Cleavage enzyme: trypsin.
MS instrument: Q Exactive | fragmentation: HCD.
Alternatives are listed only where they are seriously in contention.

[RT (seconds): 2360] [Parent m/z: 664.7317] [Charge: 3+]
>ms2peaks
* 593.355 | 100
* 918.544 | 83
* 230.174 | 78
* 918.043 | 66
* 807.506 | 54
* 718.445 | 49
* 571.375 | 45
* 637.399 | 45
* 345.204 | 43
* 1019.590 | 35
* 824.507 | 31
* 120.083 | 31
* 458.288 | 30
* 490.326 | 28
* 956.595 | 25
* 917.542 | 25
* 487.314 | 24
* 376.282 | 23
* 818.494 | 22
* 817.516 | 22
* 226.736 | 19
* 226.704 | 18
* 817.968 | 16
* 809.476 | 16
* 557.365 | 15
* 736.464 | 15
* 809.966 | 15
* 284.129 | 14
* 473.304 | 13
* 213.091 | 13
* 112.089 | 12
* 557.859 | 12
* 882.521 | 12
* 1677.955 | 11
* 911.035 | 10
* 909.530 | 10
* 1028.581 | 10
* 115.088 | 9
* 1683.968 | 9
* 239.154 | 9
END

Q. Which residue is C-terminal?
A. Lysine (K)

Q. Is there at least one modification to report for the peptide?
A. Yes; a TMT 6/10/11-plex tag on the N-terminus and a TMT 6/10/11-plex tag on K13.

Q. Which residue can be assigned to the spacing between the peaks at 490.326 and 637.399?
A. The separation is 147.073, consistent with phenylalanine (F) at residue mass 147.068.

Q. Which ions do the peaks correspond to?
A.
* 376.282 = y1+
* 490.326 = y2+
* 637.399 = y3+
* 736.464 = y4+
* 807.506 = y5+
* 1019.590 = y7+
* 824.507 = y12++
* 345.204 = b1+
* 458.288 = b2+
* 571.375 = b3+
* 718.445 = b4+
* 817.516 = b5+
* 487.314 = b6++
* 593.355 = b8++
* 473.304 = y2-NH3+
* 956.595 = b6-NH3+
* 213.091 = int(PD)
* 284.129 = int(PDA)
* 112.089 = imm. R-NH3
* 120.083 = imm. F
* 230.174 = intact tag

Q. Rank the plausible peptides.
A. (tmt)-DLLFVRPDAVFNK(tmt) - very high

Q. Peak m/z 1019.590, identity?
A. The ion y7+ gives the peak at m/z 1019.590; it corresponds to the last 7 residues (PDAVFNK), charge 1+.

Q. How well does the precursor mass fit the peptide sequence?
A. theoretical_mz=664.7276; error=+6.2 ppm.

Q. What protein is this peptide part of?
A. glucose-6-phosphate 1-epimerase (At5g66530, Q9FJY6), residues 77 to 89; the same sequence is also encoded elsewhere (other genes: 2).

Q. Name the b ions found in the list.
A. b1, b2, b3, b4, b5, b6 and b8.